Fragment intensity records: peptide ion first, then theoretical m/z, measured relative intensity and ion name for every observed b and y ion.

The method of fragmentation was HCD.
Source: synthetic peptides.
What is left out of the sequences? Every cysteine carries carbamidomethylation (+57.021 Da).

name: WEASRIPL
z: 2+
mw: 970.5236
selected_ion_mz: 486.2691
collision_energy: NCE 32
masses: [132.102, 229.155, 316.129, 498.340, 585.372, 630.299, 656.409, 743.383, 785.452]
heights: [400, 2700, 900, 400, 1999, 900, 9999, 400, 7699]
assignment: ["y1", "y2", "b2", "y4", "y5", "b5", "y6", "b6", "y7"]

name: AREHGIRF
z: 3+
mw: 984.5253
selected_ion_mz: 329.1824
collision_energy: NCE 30
masses: [166.086, 228.146, 247.627, 276.138, 315.180, 322.187, 332.680, 357.188, 435.271, 457.751, 492.293, 551.268, 629.352, 758.394]
heights: [200, 1899, 2600, 900, 1000, 1700, 100, 1800, 1800, 400, 9999, 700, 300, 100]
assignment: ["y1", "b2", "b4++", "b5++", "y5++", "y2", "b6++", "b3", "y3", "y7++", "y4", "b5", "y5", "y6"]

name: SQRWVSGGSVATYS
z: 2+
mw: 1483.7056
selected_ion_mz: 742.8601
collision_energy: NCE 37
masses: [106.050, 216.098, 269.113, 372.199, 429.714, 473.230, 558.278, 657.347, 744.379, 801.400, 858.422, 927.442, 945.454, 1044.522, 1115.559, 1216.607]
heights: [750, 1750, 6747, 3750, 750, 1999, 2250, 3501, 2250, 1000, 1999, 7748, 9999, 4499, 3999, 1999]
assignment: ["y1", "b2", "y2", "b3", "b8++", "b9++", "b4", "b5", "b6", "b7", "b8", "y10", "b9", "b10", "b11", "b12"]

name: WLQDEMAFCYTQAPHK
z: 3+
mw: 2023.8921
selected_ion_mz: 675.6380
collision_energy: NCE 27
masses: [147.113, 284.172, 300.171, 381.224, 422.719, 428.229, 452.262, 502.735, 576.269, 580.320, 611.787, 672.299, 677.308, 681.368, 741.829, 799.342, 803.339, 844.431, 863.372, 874.376, 919.914, 1004.462, 1021.445, 1151.530, 1222.567, 1353.608]
heights: [1700, 600, 3601, 6201, 800, 1000, 4099, 3300, 3701, 2700, 800, 600, 1100, 7597, 700, 2700, 1800, 9999, 7402, 3300, 3899, 9599, 800, 4899, 3401, 600]
assignment: ["y1", "y2", "b2", "y3", "y7++", "b3", "y4", "y8++", "y9++", "y5", "y10++", "b5", "y11++", "y6", "y12++", "y13++", "b6", "y7", "y14++", "b7", "y15++", "y8", "b8", "y9", "y10", "y11"]

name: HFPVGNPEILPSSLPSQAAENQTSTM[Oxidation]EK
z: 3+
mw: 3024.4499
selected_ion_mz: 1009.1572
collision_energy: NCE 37
masses: [147.113, 212.099, 276.155, 285.135, 326.664, 375.190, 423.191, 439.711, 481.256, 496.253, 524.238, 538.277, 552.795, 611.271, 613.272, 652.320, 677.301, 712.318, 749.373, 769.344, 840.377, 878.416, 954.420, 991.500, 1083.462, 1104.584, 1154.499, 1225.536, 1288.668, 1353.595, 1375.700, 1440.627, 1488.785, 1537.680]
heights: [1000, 300, 900, 5000, 400, 1400, 2300, 2300, 1500, 1300, 2099, 1000, 400, 3000, 300, 9999, 300, 2800, 400, 800, 700, 8700, 2099, 8398, 1600, 9301, 2400, 1800, 400, 300, 800, 500, 1200, 1999]
assignment: ["y1", "y3++", "y2", "b2", "b6++", "b7++", "y3", "b8++", "b4", "b9++", "y4", "b5", "b10++", "y5", "y11++", "b6", "y12++", "y6", "b7", "y14++", "y7", "b8", "y8", "b9", "y9", "b10", "y10", "y11", "b12", "y12", "b13", "y13", "b14", "y14"]

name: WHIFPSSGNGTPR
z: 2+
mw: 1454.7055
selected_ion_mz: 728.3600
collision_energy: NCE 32
masses: [175.119, 272.172, 324.146, 430.241, 436.715, 437.230, 510.249, 584.298, 635.320, 688.337, 775.369, 855.415, 872.422, 1019.490, 1132.575, 1269.633]
heights: [400, 300, 9999, 100, 200, 5497, 100, 500, 1000, 200, 500, 300, 7499, 6699, 5898, 100]
assignment: ["y1", "y2", "b2", "y4", "y9++", "b3", "y10++", "b4", "y12++", "y7", "y8", "b7", "y9", "y10", "y11", "y12"]